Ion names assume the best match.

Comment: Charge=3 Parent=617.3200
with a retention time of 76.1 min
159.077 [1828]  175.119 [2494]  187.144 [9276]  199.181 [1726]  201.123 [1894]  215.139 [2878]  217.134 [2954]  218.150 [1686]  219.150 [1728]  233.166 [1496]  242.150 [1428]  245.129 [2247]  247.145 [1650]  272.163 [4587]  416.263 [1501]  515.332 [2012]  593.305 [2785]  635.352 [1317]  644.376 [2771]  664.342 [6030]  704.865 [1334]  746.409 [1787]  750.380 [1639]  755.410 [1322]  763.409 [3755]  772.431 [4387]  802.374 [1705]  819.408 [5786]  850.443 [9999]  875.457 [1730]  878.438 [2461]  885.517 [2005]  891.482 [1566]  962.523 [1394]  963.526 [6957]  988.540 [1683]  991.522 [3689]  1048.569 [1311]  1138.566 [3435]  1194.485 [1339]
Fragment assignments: 175.119 = y1, 416.263 = y3, 515.332 = y4, 644.376 = y5, 772.431 = y6, 885.517 = y7, 1048.569 = y8, 802.374 = b7, 755.410 = y6-NH3
Putative peptide: DM[+15.9949]SEPILYLQQ[+0.9840]VLQR (98%)
Mods: oxidation on M2 and deamidation on Q11
Theoretical neutral mass: 1848.9292 Da
Matched intensity: 17%
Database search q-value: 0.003

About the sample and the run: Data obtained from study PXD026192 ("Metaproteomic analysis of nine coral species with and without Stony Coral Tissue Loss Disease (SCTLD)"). Experimental condition: organism: Diploria labyrinthiformis; material: coral nubbin (tissue with skeleton). Proteolytic enzyme: trypsin. Data were collected on Orbitrap Fusion Lumos.